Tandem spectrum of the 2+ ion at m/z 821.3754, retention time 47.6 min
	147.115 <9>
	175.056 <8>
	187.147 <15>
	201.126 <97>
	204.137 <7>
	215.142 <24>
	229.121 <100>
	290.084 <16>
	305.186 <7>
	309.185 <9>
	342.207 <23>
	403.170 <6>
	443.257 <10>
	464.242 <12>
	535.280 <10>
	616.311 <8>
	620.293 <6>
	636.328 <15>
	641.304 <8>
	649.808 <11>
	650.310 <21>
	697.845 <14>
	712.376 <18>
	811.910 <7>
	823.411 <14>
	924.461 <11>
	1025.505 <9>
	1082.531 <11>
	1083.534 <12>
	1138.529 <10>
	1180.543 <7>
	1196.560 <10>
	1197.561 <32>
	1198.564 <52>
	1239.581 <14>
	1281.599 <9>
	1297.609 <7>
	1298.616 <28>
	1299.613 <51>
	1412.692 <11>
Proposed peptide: [+43.0058]-MDITSDSHPFYTGK - toss-up, 40%
Peak assignments:
	147.115 <9> <y(1)>
	175.056 <8> <b(1)>
	187.147 <15> <none>
	201.126 <97> <none>
	204.137 <7> <y(2)>
	215.142 <24> <none>
	229.121 <100> <none>
	290.084 <16> <b(2)>
	305.186 <7> <y(3)>
	309.185 <9> <none>
	342.207 <23> <none>
	403.170 <6> <b(3)>
	443.257 <10> <none>
	464.242 <12> <none>
	535.280 <10> <none>
	616.311 <8> <none>
	620.293 <6> <y(11) 2+>
	636.328 <15> <none>
	641.304 <8> <none>
	649.808 <11> <none>
	650.310 <21> <none>
	697.845 <14> <none>
	712.376 <18> <y(6)>
	811.910 <7> <none>
	823.411 <14> <none>
	924.461 <11> <none>
	1025.505 <9> <none>
	1082.531 <11> <none>
	1083.534 <12> <none>
	1138.529 <10> <y(10)>
	1180.543 <7> <none>
	1196.560 <10> <none>
	1197.561 <32> <none>
	1198.564 <52> <none>
	1239.581 <14> <y(11)>
	1281.599 <9> <none>
	1297.609 <7> <none>
	1298.616 <28> <none>
	1299.613 <51> <none>
	1412.692 <11> <none>

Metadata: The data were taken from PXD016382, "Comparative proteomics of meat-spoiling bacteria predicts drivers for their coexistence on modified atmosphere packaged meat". Experimental condition: material: bacterial cells; medium: meat simulation medium; time: exponential growth phase. Digestion was done with trypsin. Fragment spectra were generated by HCD and measured on Q Exactive HF-X.